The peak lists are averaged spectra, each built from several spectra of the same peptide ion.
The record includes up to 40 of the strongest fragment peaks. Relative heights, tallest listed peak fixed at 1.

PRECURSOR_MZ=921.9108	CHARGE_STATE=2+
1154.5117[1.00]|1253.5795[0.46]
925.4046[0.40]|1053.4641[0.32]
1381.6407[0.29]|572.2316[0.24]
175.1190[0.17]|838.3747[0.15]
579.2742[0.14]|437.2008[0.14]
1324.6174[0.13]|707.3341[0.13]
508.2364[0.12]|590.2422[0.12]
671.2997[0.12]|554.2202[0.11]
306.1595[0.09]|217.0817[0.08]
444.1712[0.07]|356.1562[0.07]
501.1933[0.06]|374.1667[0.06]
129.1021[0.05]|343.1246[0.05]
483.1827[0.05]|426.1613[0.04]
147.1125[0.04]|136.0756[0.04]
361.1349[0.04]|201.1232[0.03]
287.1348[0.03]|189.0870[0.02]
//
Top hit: TDSGTGAVTQSMQAAMMR
Posterior probability: 0.99
Modifications: none; Formula: C71H123N23O28S3; Cleavages seen: 15 of 17; From protein: Tryptophanase (tnaA, P0A853); Location: 52-69
Assigned peaks: 175.1190 y1, 306.1595 y2, 437.2008 y3, 508.2364 y4, 579.2742 y5, 707.3341 y6, 838.3747 y7, 925.4046 y8, 1053.4641 y9, 1154.5117 y10, 1253.5795 y11, 1324.6174 y12, 1381.6407 y13, 217.0817 b2, 361.1349 b4, 590.2422 b7, 343.1246 b4-H2O, 444.1712 b5-H2O, 501.1933 b6-H2O, 572.2316 b7-H2O, 671.2997 b8-H2O, 189.0870 a2, 201.1232 internal-VT, 287.1348 internal-GTGA

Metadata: The origin of the sample is Escherichia coli. The method of fragmentation was HCD.